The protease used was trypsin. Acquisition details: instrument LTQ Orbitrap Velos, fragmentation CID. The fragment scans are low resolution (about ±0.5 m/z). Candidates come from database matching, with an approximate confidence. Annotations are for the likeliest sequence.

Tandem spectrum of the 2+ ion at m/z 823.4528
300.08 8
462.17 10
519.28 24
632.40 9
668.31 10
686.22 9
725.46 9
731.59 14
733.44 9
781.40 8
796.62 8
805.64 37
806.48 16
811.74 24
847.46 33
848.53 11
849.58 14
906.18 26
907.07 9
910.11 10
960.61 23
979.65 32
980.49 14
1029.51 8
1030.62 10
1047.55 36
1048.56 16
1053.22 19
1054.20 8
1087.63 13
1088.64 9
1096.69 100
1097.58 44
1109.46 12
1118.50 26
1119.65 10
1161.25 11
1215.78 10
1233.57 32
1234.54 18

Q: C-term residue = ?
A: Lysine, i.e. K.

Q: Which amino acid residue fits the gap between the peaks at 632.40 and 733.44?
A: The step is 101.04; threonine (T) has residue mass 101.05 and matches it.

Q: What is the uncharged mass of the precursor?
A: The neutral mass is 1644.891 Da, from (m/z − 1.00728) × 2.

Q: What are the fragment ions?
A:
462.17: y4
519.28: y5
632.40: y6
733.44: y7
847.46: y8
960.61: y9
1047.55: y10
1118.50: y11
1233.57: y12
300.08: b3
686.22: b7
1029.51: y10-H2O
1030.62: y10-NH3
668.31: b7-H2O
781.40: b8-H2O
1109.46: b11-H2O
848.53: y8 isotope
1048.56: y10 isotope
1119.65: y11 isotope
1234.54: y12 isotope

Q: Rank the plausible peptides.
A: IDAIDASLNTIGTTLK
Assignment confidence: secure

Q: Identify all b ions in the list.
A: b3 and b7.